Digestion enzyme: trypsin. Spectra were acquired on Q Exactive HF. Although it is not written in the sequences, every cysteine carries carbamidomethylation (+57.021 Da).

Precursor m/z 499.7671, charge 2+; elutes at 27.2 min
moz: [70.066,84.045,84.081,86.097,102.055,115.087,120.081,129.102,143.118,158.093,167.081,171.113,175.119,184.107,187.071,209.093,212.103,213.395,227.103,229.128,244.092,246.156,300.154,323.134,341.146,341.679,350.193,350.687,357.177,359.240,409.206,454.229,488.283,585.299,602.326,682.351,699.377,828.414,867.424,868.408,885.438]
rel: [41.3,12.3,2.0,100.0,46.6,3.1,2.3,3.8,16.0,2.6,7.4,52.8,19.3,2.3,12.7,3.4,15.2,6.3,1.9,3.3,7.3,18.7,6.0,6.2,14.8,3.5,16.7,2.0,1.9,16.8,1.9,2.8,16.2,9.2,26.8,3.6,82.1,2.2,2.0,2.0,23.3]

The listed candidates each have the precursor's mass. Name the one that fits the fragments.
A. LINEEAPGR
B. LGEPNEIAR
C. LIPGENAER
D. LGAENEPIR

Answer: B
Counting the matched b and y ions gives 2 for A, 11 for B, 2 for C and 4 for D.

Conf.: 99%
Fragment assignments:
- 175.119: y1
- 246.156: y2
- 359.240: y3
- 488.283: y4
- 602.326: y5
- 699.377: y6
- 350.193: y6 2+
- 828.414: y7
- 885.438: y8
- 171.113: b2
- 300.154: b3
- 158.093: y1-NH3
- 229.128: y2-NH3
- 585.299: y5-NH3
- 682.351: y6-NH3
- 341.679: y6-NH3 2+
- 867.424: y8-H2O
- 868.408: y8-NH3
- 143.118: a2
- 184.107: int. PN-CO
- 187.071: int. GE
- 209.093: int. EP-H2O
- 212.103: int. PN
- 227.103: int. EP
- 244.092: int. NE
- 323.134: int. EPN-H2O
- 341.146: int. EPN
- 357.177: int. NEI
- 454.229: int. PNEI
- 70.066: immonium P
- 84.045: immonium E-H2O
- 86.097: immonium L/I
- 102.055: immonium E